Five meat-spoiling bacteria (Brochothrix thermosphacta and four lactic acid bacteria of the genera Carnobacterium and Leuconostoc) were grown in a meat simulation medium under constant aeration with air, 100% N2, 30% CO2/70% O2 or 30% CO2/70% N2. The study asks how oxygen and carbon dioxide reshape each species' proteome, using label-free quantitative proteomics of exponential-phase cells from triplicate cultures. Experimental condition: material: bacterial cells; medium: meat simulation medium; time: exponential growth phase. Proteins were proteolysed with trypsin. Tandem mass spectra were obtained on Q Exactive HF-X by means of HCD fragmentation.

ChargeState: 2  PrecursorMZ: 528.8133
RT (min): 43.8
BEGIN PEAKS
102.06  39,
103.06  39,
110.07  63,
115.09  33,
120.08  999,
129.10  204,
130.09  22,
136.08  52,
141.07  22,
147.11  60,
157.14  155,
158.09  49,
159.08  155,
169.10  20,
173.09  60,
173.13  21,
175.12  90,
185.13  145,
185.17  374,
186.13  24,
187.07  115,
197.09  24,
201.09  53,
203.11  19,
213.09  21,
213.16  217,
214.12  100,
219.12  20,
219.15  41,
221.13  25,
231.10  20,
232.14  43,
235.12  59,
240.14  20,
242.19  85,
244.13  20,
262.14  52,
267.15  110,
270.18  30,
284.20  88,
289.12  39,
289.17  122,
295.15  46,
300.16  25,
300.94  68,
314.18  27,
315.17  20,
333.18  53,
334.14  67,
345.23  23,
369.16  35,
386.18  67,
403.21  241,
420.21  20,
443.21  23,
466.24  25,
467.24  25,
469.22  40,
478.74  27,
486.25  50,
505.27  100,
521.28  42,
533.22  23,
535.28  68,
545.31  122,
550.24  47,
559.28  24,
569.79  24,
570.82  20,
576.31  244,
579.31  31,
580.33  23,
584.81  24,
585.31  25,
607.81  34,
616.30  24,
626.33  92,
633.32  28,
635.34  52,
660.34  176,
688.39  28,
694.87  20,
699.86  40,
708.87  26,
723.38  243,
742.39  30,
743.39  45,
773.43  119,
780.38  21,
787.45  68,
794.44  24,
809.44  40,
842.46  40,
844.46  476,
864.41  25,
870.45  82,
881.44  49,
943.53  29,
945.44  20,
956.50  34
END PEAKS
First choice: LVALDAEVAR
Estimated probability: 99%
Modified residues: none; Theoretical neutral mass: 1055.5975 Da; Mass error: +13.7 ppm; Intensity explained: 24%; Bond coverage: 7 of 9; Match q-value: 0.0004; From protein: Cation:proton antiporter (RAK27_03795, A0AAW9JQL1); Residues: 518-527; Organism: Carnobacterium maltaromaticum; Neutral mass: 1055.612 Da; Order not fixed by the main ion series: A6-E7, V8-A9
Assignments: 102.06 is Imm-E, 158.09 is y1-NH3, 175.12 is y1, 185.17 is a2, 213.16 is b2, 284.20 is b3, 300.16 is internal ALD, 345.23 is y3, 545.31 is y5, 660.34 is y6, 773.43 is y7, 844.46 is y8, 943.53 is y9